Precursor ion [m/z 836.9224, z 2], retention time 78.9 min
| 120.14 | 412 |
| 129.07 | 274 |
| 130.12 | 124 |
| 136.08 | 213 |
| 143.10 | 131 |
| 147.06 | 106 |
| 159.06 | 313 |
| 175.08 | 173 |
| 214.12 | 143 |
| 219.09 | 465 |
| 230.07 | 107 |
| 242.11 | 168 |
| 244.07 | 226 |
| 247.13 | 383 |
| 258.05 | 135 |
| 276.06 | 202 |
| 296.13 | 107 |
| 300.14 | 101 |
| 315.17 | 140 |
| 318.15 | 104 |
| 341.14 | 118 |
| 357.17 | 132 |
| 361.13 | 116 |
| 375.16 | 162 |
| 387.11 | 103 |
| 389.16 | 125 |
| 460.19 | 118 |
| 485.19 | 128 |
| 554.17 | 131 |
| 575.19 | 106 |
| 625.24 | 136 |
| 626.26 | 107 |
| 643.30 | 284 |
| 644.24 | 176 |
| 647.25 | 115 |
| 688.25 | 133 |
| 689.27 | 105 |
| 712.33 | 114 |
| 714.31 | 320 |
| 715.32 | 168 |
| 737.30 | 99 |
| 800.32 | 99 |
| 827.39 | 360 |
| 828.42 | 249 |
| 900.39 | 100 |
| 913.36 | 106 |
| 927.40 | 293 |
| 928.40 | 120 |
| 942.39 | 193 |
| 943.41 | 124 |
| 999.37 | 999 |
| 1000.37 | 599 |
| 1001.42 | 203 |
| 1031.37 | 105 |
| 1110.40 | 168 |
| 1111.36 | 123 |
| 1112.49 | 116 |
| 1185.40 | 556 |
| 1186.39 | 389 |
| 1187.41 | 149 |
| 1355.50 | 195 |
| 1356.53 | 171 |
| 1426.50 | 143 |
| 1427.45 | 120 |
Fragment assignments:
y_1 +R: 175.08
y_3 +FY: 485.19
y_5 +GT: 643.30
y_6 +A: 714.31
y_7 +L: 827.39
y_8 +D: 942.39
y_9 +G: 999.37
y_10 +E(+57.02): 1185.40
y_12 +GL: 1355.50
y_13 +A: 1426.50
b_2 +VF: 247.13
b_3 +A: 318.15
b_4 +G: 375.16
y_5-18: 625.24
b_3-18: 300.14
b_4-18: 357.17
a_2: 219.09
a_5: 460.19
immonium F: 120.14
immonium Y: 136.08
y_6 iso1: 715.32
y_7 iso1: 828.42
y_8 iso1: 943.41
y_9 iso1: 1000.37
y_10 iso1: 1186.39
y_12 iso1: 1356.53
y_13 iso1: 1427.45
Peptide call: VFAGLE(+57.02)GDLAGTFYR (prob. 90%)
Modified residues: carbamidomethylation on E6
Elemental formula: C77H113N19O23
Monoisotopic mass: 1671.8257 Da
Mass error: +2.7 ppm
Bond coverage: 11 of 14
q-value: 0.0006
Residues the ladder does not order: V1-F2, G11-T12, F13-Y14

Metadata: Organism of origin: Exaiptasia diaphana. Recorded for this sample: material: host tissue fraction (symbionts removed). Digestion was done with trypsin. MS instrument: Orbitrap Fusion Lumos | fragmentation: HCD. Expect fragment mass errors of up to 0.5 m/z.